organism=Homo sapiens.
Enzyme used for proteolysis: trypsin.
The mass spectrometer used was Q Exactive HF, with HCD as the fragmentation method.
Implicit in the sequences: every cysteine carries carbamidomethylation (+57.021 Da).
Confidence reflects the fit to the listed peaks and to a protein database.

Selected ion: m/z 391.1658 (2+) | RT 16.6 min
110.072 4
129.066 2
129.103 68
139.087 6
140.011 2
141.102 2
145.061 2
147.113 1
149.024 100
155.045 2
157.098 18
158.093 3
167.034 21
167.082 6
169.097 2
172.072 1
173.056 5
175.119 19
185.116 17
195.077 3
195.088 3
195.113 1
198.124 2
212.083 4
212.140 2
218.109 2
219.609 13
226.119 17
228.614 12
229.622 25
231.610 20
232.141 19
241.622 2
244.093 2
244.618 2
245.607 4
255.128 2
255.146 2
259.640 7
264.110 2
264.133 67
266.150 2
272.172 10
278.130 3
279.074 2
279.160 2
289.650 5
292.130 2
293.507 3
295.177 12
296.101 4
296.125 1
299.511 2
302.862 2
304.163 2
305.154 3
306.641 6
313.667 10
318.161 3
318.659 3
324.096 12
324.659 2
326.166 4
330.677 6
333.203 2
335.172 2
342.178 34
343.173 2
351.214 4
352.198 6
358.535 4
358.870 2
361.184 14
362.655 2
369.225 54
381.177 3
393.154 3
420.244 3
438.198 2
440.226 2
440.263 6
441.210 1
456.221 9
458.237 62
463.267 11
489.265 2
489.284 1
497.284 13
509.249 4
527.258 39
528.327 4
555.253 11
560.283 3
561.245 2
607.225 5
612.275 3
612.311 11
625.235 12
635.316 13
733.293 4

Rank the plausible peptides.
GVS[+79.9663]PEGR
Posterior probability: 0.99

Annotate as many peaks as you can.
y1 175.119 | y2 232.141 | y3 361.184 | y4 458.237 | y4++ 229.622 | y5 625.235 | y6++ 362.655 | b2 157.098 | b3 324.096 | y1-NH3 158.093 | y3-H2O 343.173 | y4-H2O 440.226 | y4-NH3 441.210 | y5-H3PO4 527.258 | y5-H2O 607.225 | y5-H3PO4++ 264.133 | y6-H3PO4++ 313.667 | b2-H2O 139.087 | b3-H3PO4 226.119 | a2 129.103 | a3 296.101 | p-H3PO4++ 342.178

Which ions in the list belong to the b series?
b2 and b3.

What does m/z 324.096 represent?
That's b3 at m/z 324.096, in other words the first 3 residues (GVS), charge 1+.